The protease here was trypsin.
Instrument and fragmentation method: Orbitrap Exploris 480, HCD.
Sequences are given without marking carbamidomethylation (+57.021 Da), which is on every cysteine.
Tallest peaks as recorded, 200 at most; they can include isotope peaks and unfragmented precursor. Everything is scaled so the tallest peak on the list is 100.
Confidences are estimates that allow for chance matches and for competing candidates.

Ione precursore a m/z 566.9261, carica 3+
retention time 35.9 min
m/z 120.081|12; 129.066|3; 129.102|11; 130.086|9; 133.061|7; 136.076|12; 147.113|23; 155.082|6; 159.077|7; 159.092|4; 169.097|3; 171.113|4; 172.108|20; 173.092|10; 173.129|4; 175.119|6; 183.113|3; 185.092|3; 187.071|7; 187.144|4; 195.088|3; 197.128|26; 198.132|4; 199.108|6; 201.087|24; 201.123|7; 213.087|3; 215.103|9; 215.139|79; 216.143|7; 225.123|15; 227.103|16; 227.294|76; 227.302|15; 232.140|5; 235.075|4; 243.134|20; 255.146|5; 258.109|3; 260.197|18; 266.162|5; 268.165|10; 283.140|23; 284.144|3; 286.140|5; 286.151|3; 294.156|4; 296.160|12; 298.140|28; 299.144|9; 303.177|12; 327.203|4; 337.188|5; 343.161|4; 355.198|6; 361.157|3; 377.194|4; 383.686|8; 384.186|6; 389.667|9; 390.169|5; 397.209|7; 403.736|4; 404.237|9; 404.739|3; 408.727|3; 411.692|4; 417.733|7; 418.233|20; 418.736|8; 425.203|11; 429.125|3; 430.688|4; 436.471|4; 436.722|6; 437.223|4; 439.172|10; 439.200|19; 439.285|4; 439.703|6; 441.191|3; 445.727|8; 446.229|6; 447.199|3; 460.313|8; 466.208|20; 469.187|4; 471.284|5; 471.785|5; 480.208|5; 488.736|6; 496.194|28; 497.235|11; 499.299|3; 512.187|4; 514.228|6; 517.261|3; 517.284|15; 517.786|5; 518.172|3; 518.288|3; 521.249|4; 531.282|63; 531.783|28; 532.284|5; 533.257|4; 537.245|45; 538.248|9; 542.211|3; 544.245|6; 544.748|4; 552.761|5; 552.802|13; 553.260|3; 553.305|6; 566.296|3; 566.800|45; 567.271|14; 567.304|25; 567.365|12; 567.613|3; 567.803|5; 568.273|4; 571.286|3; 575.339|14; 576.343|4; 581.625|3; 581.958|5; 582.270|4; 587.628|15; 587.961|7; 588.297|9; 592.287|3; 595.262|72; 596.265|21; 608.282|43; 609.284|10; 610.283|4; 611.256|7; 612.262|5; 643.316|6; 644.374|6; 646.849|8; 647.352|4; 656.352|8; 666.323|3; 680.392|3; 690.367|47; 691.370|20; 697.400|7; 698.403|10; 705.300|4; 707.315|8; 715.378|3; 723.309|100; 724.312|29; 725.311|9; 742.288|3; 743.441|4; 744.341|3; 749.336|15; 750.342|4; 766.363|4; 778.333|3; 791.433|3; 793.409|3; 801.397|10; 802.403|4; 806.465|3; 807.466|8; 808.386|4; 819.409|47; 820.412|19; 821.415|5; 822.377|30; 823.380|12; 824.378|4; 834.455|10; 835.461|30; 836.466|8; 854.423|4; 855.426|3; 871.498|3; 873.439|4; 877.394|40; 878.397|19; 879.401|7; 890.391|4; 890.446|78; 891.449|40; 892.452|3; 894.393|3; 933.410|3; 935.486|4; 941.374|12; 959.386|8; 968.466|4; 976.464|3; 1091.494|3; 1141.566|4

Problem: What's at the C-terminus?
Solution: That is arginine (R).

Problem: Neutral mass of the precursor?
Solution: With 1.00728 as the proton mass, (m/z − 1.00728) × 3 = 1697.756 Da.

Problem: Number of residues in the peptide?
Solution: A total of 16 residues.

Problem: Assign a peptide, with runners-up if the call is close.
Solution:
1. DWHGVPGQVDAAM[Dioxidation]AGR (confidence 90%)

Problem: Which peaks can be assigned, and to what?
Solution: 723.309 is y7, 595.262 is b5, 537.245 is y5, 608.282 is y6, 877.394 is b8, 822.377 is y8, 724.312 is y7 isotope, 496.194 is b4, 283.140 is int PGQ, 596.265 is b5 isotope, 466.208 is y4, 878.397 is b8 isotope, 439.200 is b8^2, 749.336 is b7, 567.271 is a5, 823.380 is y8 isotope, 303.177 is y3, 497.235 is int PGQVD, 439.172 is b3, 609.284 is y6 isotope, 538.248 is y5 isotope, 725.311 is y7 2nd isotope, 879.401 is b8 2nd isotope, 175.119 is y1, 439.703 is b8^2 isotope, 488.736 is b9^2, 544.245 is y11-NH3^2, 286.140 is int VDA, 552.761 is y11^2, 232.140 is y2, 750.342 is b7 isotope, 610.283 is y6 2nd isotope, 430.688 is b8-NH3^2, 824.378 is y8 2nd isotope, 343.161 is int QVD, 544.748 is y11-NH3^2 isotope, 159.092 is imm. W, 705.300 is y7-H2O, 294.156 is int HGV, 411.692 is y8^2, 568.273 is int PGQVDA, 976.464 is b9, 933.410 is y9-NH3, 553.260 is y11^2 isotope, 258.109 is int DAA, 286.151 is y3-NH3, 1091.494 is b10, 284.144 is int PGQ isotope